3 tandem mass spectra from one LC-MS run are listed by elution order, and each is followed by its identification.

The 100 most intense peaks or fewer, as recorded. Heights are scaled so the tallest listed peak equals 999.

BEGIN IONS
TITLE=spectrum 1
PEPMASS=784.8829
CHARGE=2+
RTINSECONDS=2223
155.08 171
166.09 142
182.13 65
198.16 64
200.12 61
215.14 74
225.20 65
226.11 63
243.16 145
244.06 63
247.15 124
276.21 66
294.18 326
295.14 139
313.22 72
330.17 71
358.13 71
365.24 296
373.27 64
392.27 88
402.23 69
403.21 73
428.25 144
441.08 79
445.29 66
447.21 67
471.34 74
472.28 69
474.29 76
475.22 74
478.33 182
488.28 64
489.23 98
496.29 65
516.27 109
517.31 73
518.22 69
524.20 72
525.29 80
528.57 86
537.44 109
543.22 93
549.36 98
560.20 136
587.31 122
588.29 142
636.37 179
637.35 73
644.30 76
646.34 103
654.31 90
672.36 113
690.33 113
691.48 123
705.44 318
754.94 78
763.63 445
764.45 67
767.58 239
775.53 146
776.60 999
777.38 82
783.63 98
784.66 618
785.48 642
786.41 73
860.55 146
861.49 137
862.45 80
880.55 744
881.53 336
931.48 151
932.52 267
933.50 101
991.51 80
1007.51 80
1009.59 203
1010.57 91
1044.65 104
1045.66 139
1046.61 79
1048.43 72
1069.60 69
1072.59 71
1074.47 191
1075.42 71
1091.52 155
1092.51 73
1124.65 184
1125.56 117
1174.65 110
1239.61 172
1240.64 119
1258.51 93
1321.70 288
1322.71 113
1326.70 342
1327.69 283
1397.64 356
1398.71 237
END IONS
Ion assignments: 294.18 (y2), 365.24 (y3), 478.33 (y4), 549.36 (y5), 636.37 (y6), 392.27 (y7²⁺), 880.55 (y8), 1009.59 (y9), 1124.65 (y10), 1239.61 (y11), 1326.70 (y12), 1397.64 (y13), 243.16 (b2), 330.17 (b3), 445.29 (b4), 560.20 (b5), 1091.52 (b10), 276.21 (y2-H2O), 991.51 (y9-H2O), 496.29 (y9-H2O²⁺), 225.20 (b2-H2O), 313.22 (b3-NH3), 428.25 (b4-NH3), 543.22 (b5-NH3), 672.36 (b6-NH3), 1074.47 (b10-NH3), 1258.51 (b12-NH3), 215.14 (a2), 637.35 (y6+i), 881.53 (y8+i), 1010.57 (y9+i), 1075.42 (b10-NH3+i), 1092.51 (b10+i), 1125.56 (y10+i), 1240.64 (y11+i), 1327.69 (y12+i), 1398.71 (y13+i)
Proposed peptide: (+43.01)-KASDDEPFSALAFK
P(correct): 90%
Precursor error: -0.4 ppm | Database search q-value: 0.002

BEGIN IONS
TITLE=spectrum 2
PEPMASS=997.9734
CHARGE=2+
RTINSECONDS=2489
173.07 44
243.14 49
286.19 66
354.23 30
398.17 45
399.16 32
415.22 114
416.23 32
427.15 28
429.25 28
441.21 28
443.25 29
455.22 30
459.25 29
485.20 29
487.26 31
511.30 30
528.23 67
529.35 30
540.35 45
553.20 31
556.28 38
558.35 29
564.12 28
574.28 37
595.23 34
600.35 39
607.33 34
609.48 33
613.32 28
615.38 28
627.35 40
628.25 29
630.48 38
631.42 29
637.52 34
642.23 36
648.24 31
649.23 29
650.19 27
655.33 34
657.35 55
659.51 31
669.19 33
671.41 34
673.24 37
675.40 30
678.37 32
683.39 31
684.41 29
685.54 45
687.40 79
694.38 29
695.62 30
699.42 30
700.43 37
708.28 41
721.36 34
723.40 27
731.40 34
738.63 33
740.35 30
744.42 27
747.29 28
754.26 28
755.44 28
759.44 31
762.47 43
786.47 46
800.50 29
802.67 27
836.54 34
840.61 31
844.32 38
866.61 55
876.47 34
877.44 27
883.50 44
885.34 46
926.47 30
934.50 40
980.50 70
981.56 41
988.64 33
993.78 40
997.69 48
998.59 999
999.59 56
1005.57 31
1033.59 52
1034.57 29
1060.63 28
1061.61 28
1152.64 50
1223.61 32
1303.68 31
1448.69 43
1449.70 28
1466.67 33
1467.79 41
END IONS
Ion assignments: 487.26 (y4), 558.35 (y5), 615.38 (y6), 762.47 (y7), 876.47 (y8), 1005.57 (y9), 1152.64 (y10), 1223.61 (y11), 1467.79 (y13), 173.07 (b1), 286.19 (b2), 415.22 (b3), 528.23 (b4), 657.35 (b5), 540.35 (y5-H2O), 416.23 (b3+i), 529.35 (b4+i)
Proposed peptide: (+43.01)-EIELEDAFENM(+15.99)GAQLVK
P(correct): 90%
Precursor error: +1.0 ppm | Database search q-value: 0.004

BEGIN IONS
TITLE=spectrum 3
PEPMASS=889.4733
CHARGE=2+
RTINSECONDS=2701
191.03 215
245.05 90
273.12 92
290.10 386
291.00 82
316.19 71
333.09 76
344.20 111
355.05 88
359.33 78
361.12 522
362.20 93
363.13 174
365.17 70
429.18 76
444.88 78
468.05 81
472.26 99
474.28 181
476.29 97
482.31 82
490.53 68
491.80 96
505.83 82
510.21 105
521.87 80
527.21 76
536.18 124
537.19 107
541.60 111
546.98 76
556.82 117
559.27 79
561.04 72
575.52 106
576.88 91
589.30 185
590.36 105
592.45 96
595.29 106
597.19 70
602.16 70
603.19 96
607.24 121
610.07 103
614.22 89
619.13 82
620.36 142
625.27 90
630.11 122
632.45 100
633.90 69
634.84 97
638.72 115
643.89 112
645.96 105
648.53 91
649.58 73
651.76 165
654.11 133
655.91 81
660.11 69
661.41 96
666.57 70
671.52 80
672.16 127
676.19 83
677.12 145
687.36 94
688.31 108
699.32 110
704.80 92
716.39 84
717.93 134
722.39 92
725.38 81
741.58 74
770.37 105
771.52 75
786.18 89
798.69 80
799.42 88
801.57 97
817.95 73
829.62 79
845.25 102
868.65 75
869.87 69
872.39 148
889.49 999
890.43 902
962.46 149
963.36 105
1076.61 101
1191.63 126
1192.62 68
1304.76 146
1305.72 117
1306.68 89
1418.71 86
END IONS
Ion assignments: 363.13 (y3), 476.29 (y4), 589.30 (y5), 962.46 (y8), 1076.61 (y9), 1191.63 (y10), 1304.76 (y11), 191.03 (b1), 290.10 (b2), 361.12 (b3), 474.28 (b4), 245.05 (y2-NH3), 333.09 (a3), 559.27 (a5), 362.20 (b3+i), 963.36 (y8+i), 1192.62 (y10+i), 1305.72 (y11+i)
Proposed peptide: (+43.01)-M(+15.99)VAILDNPYILITDK
P(correct): 90%
Precursor error: -0.6 ppm | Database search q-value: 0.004

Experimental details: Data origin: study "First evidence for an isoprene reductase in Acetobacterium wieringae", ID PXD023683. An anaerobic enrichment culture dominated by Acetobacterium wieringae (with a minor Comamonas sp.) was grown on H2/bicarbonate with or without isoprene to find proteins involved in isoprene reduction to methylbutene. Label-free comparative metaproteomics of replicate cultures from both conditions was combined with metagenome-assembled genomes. The sample: organism: enrichment culture (Acetobacterium wieringae and Comamonas sp.); material: cells; medium: H2/bicarbonate minimal medium; treatment: no isoprene; time: 10 days. Digestion enzyme: trypsin. For these measurements the instrument was Orbitrap Fusion Lumos and fragmentation was done by HCD. The fragment scans are low resolution (about ±0.5 m/z).